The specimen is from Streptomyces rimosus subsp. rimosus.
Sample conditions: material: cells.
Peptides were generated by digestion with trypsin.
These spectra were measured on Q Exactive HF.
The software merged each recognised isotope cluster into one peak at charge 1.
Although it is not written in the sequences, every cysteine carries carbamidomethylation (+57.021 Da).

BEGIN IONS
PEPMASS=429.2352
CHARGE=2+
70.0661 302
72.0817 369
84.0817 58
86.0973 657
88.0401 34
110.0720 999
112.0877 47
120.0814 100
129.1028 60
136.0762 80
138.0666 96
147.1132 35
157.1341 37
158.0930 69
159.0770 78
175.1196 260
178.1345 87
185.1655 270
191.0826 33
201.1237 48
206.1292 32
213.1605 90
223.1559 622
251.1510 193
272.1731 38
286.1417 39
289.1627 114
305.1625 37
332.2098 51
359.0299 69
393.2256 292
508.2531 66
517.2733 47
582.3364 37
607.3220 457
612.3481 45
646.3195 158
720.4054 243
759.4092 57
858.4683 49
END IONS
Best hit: HIVDAFR (99%)
Modifications: none; Stretches of unproven order: A5-F6
Matched peaks: immonium V (72.0817); immonium L/I (86.0973); immonium D (88.0401); immonium H (110.0720); immonium R-NH3 (112.0877); immonium F (120.0814); y1-NH3 (158.0930); y1 (175.1196); IV-CO internal (185.1655); IV internal (213.1605); a2 (223.1559); b2 (251.1510); VDA internal (286.1417); y2-NH3 (305.1625); b3-H2O (332.2098); y3 (393.2256); y4 (508.2531); y5 (607.3220); y6 (720.4054)